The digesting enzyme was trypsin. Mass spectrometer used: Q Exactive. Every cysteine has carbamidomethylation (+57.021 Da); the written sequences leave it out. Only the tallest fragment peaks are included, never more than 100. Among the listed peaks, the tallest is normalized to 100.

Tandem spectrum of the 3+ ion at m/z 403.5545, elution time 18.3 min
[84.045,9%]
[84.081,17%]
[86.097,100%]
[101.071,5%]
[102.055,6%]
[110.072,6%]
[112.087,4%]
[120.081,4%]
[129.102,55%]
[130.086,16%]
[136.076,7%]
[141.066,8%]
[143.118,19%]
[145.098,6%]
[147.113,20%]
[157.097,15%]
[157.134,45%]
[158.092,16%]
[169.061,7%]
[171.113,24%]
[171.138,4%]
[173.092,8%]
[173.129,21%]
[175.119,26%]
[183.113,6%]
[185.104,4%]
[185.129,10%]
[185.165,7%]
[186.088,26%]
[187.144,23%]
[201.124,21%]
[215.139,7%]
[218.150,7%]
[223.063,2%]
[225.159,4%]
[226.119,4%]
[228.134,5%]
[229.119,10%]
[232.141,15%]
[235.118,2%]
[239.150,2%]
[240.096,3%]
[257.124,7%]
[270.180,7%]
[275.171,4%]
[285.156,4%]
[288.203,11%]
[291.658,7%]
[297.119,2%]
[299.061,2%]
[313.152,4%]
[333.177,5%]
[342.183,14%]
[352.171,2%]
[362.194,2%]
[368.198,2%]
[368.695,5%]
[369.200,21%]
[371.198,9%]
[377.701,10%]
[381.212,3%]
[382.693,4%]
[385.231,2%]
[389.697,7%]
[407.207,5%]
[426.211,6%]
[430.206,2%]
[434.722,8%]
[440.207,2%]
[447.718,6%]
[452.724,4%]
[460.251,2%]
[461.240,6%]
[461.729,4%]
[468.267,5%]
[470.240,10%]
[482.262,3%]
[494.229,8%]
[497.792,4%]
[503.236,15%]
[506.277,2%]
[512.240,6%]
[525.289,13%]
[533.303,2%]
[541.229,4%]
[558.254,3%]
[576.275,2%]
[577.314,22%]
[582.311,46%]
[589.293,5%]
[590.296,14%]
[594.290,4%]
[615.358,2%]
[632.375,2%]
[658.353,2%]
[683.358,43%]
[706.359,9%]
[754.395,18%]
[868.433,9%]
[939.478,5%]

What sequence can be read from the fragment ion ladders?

Precursor: m/z 403.5545; charge: 3+; neutral mass: 1207.642 Da.

Beginning at water plus a proton (19.018), read the y ions from the C-terminus:
y1 175.119: +156.101 = R
y2 232.141: +57.022 = G
y3 369.200: +137.059 = H
y4 468.267: +99.067 = V
y5 525.289: +57.022 = G
y6 582.311: +57.022 = G
y7 683.358: +101.047 = T
y8 754.395: +71.037 = A
y9 868.433: +114.038 = N
y10 939.478: +71.045 = A
The last y ion falls 269.17 short of MH+, which corresponds to a gap, perhaps L/I + R

Here is the b series, read from the N-terminus and starting from a proton (1.007):
b2 171.113: +170.106 = a gap, perhaps A + V, or G + L/I
b3 270.180: +99.067 = V

What the steps support is [170.106]VANATGGVHGR; they leave the rest open.

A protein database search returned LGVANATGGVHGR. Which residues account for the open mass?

Gap 170.106 -> LG (170.106)
Peptide mass: 1207.642 Da (calculated).

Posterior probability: 0.99
Assigned peaks: {"y1 +R": 175.119, "y2 +G": 232.141, "y3 +H": 369.200, "y3^2": 185.104, "y4 +V": 468.267, "y5 +G": 525.289, "y6 +G": 582.311, "y6^2": 291.658, "y7 +T": 683.358, "y7^2": 342.183, "y8 +A": 754.395, "y8^2": 377.701, "y9 +N": 868.433, "y9^2": 434.722, "y10 +A": 939.478, "y10^2": 470.240, "b2 +LG": 171.113, "b3 +V": 270.180, "y1-NH3": 158.092, "y3-NH3": 352.171, "y7-H2O^2": 333.177, "y8-H2O^2": 368.695, "y9-NH3^2": 426.211, "y10-H2O^2": 461.240, "y10-NH3^2": 461.729, "a2": 143.118, "GV-CO internal": 129.102, "AT-CO internal": 145.098, "GV internal": 157.097, "AT internal": 173.092, "AN internal": 186.088, "GVA internal": 228.134, "ANA internal": 257.124, "VAN internal": 285.156, "imm. L/I": 86.097, "imm. H": 110.072, "imm. R-NH3": 112.087}